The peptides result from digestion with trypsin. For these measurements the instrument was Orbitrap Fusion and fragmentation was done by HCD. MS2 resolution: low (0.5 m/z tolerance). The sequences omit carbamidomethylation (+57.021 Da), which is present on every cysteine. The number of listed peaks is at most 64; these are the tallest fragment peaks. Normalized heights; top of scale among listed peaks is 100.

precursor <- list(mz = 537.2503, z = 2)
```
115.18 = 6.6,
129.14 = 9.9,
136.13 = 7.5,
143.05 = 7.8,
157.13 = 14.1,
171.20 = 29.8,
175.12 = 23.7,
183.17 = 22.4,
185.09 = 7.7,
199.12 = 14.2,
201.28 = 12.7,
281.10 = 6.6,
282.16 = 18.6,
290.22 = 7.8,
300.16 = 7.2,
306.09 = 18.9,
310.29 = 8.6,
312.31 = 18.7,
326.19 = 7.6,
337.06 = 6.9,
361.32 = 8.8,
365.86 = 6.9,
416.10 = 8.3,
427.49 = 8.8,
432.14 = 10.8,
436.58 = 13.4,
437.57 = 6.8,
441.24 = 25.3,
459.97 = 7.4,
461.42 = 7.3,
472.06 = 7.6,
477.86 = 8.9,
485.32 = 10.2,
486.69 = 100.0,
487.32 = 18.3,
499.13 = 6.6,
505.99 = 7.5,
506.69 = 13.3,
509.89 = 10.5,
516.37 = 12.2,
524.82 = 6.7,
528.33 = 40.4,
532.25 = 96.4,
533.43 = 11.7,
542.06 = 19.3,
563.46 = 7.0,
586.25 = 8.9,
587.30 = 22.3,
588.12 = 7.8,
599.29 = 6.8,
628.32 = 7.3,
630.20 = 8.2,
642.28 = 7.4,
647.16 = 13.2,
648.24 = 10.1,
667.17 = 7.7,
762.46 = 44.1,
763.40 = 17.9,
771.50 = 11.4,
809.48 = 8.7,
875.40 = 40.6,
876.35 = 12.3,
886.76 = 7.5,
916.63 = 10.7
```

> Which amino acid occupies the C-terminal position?
The residue is arginine (R).

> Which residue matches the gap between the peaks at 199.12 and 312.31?
With a residue mass of 113.08, leucine or isoleucine (L/I) matches the gap of 113.19.

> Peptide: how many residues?
9 residues.

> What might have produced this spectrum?
TPLDDPEMR
Confidence: very strong

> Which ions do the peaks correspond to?
157.13	y1-18
171.20	a2
175.12	y1
199.12	b2
306.09	y2
312.31	b3
486.69	y8^2
528.33	p-18^2
532.25	y4
533.43	y4 13C
542.06	b5
630.20	y5-17
647.16	y5
762.46	y6
763.40	y6 13C
875.40	y7
876.35	y7 13C

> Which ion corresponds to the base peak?
m/z 486.69: y8^2, the last 8 residues (PLDDPEMR), charge 2+.

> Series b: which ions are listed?
b2, b3 and b5.

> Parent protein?
Uncharacterized protein (KEC54_22240, A0A1P8QPV4), residues 31 to 39.

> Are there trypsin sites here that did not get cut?
None present.